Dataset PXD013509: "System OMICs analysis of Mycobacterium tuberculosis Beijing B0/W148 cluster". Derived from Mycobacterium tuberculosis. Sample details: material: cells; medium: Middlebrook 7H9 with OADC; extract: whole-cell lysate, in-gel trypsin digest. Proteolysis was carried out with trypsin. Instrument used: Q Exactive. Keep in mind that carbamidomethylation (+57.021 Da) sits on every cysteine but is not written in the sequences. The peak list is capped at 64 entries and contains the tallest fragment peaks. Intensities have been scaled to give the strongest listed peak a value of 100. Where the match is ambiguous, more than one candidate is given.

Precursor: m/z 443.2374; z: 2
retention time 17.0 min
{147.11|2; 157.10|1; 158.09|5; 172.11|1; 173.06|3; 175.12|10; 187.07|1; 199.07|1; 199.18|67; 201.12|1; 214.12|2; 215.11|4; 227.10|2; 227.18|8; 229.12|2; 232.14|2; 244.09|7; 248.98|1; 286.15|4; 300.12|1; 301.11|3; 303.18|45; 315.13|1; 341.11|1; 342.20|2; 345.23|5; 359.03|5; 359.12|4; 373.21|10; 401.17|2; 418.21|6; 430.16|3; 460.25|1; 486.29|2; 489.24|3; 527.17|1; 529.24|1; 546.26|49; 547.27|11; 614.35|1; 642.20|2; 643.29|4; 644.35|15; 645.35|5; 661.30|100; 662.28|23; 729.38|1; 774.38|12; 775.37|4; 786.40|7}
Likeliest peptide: VGDQLPEK
P(correct): 90%
Mods: none
Formula: C38H64N10O14
Precursor error: -0.1 ppm
Share of listed intensity explained: 5%
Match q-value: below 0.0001
Source protein: (3R)-hydroxyacyl-ACP dehydratase subunit HadB (hadB, A0A0U0SDT5)
Protein positions: 17-24
Neutral mass: 884.460 Da
Order not fixed by the main ion series: P6-E7
Ions assigned:
ion	m/z
y1	147.11
b2	157.10
y3	373.21
y4	486.29
y5	614.35
y6	729.38
y7	786.40